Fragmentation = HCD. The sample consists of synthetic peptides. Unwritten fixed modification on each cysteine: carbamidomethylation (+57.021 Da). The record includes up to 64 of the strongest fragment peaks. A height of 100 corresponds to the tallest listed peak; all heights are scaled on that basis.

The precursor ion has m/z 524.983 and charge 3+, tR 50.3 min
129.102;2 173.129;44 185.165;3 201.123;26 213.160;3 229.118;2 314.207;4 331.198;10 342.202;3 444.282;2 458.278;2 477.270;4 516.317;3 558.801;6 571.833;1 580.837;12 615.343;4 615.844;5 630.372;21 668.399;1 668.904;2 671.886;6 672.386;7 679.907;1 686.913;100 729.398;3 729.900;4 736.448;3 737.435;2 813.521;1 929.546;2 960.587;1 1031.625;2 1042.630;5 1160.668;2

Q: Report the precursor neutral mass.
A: A neutral mass of 1571.927 Da follows from (m/z − 1.00728) × 3.

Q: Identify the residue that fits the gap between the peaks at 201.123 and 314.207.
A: They sit 113.084 apart, and that matches leucine or isoleucine (L/I) (residue mass 113.084).

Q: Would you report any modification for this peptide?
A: No, nothing to report.

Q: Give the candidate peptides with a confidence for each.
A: TVLVEAFQKLLPSK
Probability: 0.99

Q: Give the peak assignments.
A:
y1-H2O: 129.10
a2: 173.13
internal VL-CO: 185.17
b2: 201.12
internal VL: 213.16
internal VE: 229.12
b3: 314.21
y3: 331.20
internal LVE: 342.20
y4: 444.28
y12 3+: 458.28
y9 2+: 516.32
y10-H2O 2+: 571.83
y10 2+: 580.84
y11 2+: 630.37
y12 2+: 686.91
y13 2+: 736.45
y7: 813.52
y8: 960.59
y9: 1031.63
y10: 1160.67